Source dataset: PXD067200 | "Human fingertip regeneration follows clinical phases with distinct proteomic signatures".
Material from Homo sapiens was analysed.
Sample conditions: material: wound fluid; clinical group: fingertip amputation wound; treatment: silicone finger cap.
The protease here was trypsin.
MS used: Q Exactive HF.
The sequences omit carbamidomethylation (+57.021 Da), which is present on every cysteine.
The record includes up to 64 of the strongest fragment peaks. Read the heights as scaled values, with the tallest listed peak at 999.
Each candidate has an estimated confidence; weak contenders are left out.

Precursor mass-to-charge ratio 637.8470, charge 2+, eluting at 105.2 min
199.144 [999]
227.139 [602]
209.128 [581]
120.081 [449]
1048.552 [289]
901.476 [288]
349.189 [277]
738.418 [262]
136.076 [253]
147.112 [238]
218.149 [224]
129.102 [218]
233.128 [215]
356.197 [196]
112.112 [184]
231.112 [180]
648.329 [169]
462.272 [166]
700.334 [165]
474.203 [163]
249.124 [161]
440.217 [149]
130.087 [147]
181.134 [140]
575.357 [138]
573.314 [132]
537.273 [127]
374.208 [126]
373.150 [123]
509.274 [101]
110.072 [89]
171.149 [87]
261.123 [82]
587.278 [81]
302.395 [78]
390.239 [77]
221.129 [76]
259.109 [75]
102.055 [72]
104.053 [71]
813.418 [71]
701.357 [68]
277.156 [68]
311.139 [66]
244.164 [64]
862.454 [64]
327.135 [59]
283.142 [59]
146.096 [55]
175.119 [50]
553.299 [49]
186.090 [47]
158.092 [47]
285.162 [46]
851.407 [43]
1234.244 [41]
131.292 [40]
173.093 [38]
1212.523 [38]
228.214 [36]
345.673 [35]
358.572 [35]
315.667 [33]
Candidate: [Delta:H(2)C(2)]-LSFYYLIMAK
Estimated probability: 90%
Modified residues: an acetaldehyde adduct on the N-terminus; Error: +1.1 ppm; Intensity explained: 73%; Protein match: Alpha-2-macroglobulin (A2M, P01023); Location: 493-502; Species: Homo sapiens; Measured neutral mass: 1273.679 Da
Identified fragments:
199.144 [999] = a2
227.139 [602] = b2
209.128 [581] = b2-H2O
120.081 [449] = immonium F
1048.552 [289] = y8
901.476 [288] = y7
349.189 [277] = y3
738.418 [262] = y6
136.076 [253] = immonium Y
147.112 [238] = y1
218.149 [224] = y2
129.102 [218] = y1-H2O
233.128 [215] = ?
356.197 [196] = b3-H2O
112.112 [184] = a1
231.112 [180] = ?
648.329 [169] = ?
462.272 [166] = y4
700.334 [165] = b5
474.203 [163] = FYY internal
249.124 [161] = ?
440.217 [149] = YYL internal
130.087 [147] = y1-NH3
181.134 [140] = ?
575.357 [138] = y5
573.314 [132] = ?
537.273 [127] = b4
374.208 [126] = b3
373.150 [123] = ?
509.274 [101] = a4
110.072 [89] = ?
171.149 [87] = ?
261.123 [82] = ?
587.278 [81] = ?
302.395 [78] = ?
390.239 [77] = YLI internal
221.129 [76] = ?
259.109 [75] = ?
102.055 [72] = ?
104.053 [71] = immonium M
813.418 [71] = b6
701.357 [68] = ?
277.156 [68] = YL internal
311.139 [66] = FY internal
244.164 [64] = ?
862.454 [64] = ?
327.135 [59] = YY internal
283.142 [59] = FY-CO internal
146.096 [55] = ?
175.119 [50] = ?
553.299 [49] = YYLI internal
186.090 [47] = ?
158.092 [47] = ?
285.162 [46] = ?
851.407 [43] = ?
1234.244 [41] = ?
131.292 [40] = ?
173.093 [38] = ?
1212.523 [38] = ?
228.214 [36] = ?
345.673 [35] = ?
358.572 [35] = ?
315.667 [33] = ?